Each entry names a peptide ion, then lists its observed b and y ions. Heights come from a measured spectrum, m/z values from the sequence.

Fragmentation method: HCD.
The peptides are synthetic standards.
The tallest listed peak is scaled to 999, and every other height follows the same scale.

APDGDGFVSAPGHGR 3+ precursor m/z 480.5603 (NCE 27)
169.097 90 b2
175.119 20 y1
185.103 30 y3++
232.140 30 y2
262.140 889 y5++
284.124 30 b3
297.659 110 y6++
341.175 90 y7++
369.199 50 y3
390.709 50 y8++
426.221 140 y4
456.173 30 b5
464.243 10 y9++
492.754 40 y10++
513.194 40 b6
523.274 999 y5
550.268 20 y11++
578.778 60 y12++
594.311 110 y6
636.292 170 y13++
660.262 200 b7
681.343 280 y7
684.818 60 y14++
759.331 70 b8
780.411 60 y8
846.363 50 b9
917.400 30 b10

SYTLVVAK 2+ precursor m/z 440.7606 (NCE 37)
147.113 529 y1
218.150 999 y2
251.103 300 b2
317.218 899 y3
352.150 110 b3
416.287 500 y4
529.371 240 y5
630.419 529 y6
793.482 20 y7

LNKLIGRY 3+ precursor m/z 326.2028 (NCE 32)
182.081 150 y1
228.134 40 b2
356.229 140 b3
375.237 30 y6++
395.204 789 y3
469.313 140 b4
508.288 979 y4
621.372 999 y5
749.467 30 y6

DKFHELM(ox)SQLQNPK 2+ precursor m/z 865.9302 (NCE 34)
147.113 230 y1
244.129 140 b2
244.166 999 y2
358.208 340 y3
391.198 110 b3
486.267 230 y4
528.257 220 b4
566.758 40 b9++
599.351 100 y5
623.300 60 b10++
657.299 190 b5
670.835 190 y11++
727.410 30 y6
744.351 100 b12++
770.383 150 b6
808.417 40 y13++
814.442 130 y7
917.419 30 b7
961.477 60 y8
1074.561 90 y9
1132.509 40 b9
1203.604 60 y10
1245.593 30 b10
1373.652 30 b11